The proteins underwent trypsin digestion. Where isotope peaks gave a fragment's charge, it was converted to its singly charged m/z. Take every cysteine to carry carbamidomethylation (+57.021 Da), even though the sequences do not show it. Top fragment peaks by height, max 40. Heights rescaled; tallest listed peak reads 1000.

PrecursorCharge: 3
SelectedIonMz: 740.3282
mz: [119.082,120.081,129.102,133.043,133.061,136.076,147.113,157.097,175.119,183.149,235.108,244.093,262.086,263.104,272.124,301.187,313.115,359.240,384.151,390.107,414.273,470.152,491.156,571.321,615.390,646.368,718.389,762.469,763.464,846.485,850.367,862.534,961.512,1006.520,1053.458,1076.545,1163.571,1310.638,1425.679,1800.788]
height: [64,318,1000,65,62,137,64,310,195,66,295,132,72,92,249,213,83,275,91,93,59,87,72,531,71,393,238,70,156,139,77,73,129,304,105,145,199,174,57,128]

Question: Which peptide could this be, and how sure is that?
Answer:
- GVDFTCNDFSDDKFPDAIR (confidence 99%)

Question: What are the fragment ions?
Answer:
175.119 y1
359.240 y3
571.321 y5
718.389 y6
846.485 y7
961.512 y8
1076.545 y9
1163.571 y10
1310.638 y11
850.367 y14²⁺
1800.788 y15
157.097 b2
272.124 b3
129.102 a2
235.108 internal FS
262.086 internal TC
263.104 internal DF
390.107 internal CND
491.156 internal TCND
120.081 immonium F
133.043 immonium C(cam)

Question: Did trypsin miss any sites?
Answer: Number missed: 1, directly after K13.

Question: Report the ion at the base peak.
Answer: The ion observed at m/z 129.102 is a2. It represents the first 2 residues (GV), charge 1+, minus CO.

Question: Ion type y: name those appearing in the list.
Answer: y1, y3, y5, y6, y7, y8, y9, y10, y11, y14 and y15.

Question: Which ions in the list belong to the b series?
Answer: b2 and b3.